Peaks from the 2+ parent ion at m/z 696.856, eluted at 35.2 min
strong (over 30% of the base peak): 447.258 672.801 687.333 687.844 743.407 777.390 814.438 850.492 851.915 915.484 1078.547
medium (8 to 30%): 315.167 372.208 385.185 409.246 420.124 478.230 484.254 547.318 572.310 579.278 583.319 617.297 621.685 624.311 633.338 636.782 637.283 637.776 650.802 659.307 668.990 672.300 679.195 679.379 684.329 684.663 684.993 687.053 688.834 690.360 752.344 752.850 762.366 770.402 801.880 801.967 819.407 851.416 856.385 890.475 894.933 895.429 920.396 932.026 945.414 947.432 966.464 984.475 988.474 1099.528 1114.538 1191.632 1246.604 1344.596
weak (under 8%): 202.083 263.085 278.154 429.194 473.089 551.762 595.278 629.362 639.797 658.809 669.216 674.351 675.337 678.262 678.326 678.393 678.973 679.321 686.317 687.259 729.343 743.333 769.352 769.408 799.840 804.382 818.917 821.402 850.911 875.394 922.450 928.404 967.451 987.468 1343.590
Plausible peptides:
* SNIYTLEYYVK - 99%
Modifications: none
Molecular formula: C66H97N13O20
Theoretical neutral mass: 1391.6973 Da
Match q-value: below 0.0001
Protein match: Pyruvate carboxylase (pycA, A0A0H3JRU9)
Protein's organism: Staphylococcus aureus
Neutral mass: 1391.697 Da
Order taken from the database: S1-N2, L6-E7, Y9-V10
What each peak is: {"409.246": "y3", "572.310": "y4", "814.438": "y6", "915.484": "y7", "1078.547": "y8", "1191.632": "y9", "202.083": "b2", "315.167": "b3", "478.230": "b4", "579.278": "b5", "821.402": "b7", "984.475": "b8", "1246.604": "b10", "684.329": "y5-NH3", "674.351": "b6-H2O", "675.337": "b6-NH3", "804.382": "b7-NH3", "966.464": "b8-H2O", "967.451": "b8-NH3"}

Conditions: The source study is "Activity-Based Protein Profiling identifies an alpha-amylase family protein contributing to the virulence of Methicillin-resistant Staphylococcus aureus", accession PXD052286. Sample organism: Staphylococcus aureus. Sample details: strain: USA300 JE2; material: cells; medium: tryptic soy agar with 100 mM MgCl2; time: 24 h growth; extract: streptavidin enrichment of probe-labelled proteins. Digestion of the proteins employed trypsin. Instrument = LTQ Orbitrap; fragmentation = CID.